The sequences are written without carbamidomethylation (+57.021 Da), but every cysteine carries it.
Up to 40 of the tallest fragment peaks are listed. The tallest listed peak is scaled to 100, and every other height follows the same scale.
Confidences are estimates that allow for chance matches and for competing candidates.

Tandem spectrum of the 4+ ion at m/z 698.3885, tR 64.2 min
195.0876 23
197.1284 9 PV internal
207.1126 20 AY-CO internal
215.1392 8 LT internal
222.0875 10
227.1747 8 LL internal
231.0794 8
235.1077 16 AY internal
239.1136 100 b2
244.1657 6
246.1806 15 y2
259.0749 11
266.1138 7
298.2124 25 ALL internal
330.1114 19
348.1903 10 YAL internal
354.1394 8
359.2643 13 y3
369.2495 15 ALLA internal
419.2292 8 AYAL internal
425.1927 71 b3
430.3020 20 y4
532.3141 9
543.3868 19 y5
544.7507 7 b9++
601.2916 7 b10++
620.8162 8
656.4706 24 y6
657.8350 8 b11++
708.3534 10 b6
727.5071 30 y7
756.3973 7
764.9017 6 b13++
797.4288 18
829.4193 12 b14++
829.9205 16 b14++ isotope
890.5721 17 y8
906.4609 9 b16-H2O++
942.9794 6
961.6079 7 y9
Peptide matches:
1. THWPVSENHLLTLEATAYALLALVK [99%]
Chemical formula: C130H204N32O36
Theoretical neutral mass: 2789.5116 Da
Share of listed intensity explained: 78%
Bonds covered: 16 of 24
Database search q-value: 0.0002
Neutral mass: 2789.525 Da
Order not shown by the fragments: T1-H2, P4-S6, E7-H9, T12-L13, A15-T16, V24-K25

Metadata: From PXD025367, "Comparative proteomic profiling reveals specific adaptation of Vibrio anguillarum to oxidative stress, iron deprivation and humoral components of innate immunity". Experimental condition: organism: Vibrio anguillarum. Protein cleavage by trypsin. Precursors were fragmented using HCD; instrument: Q Exactive.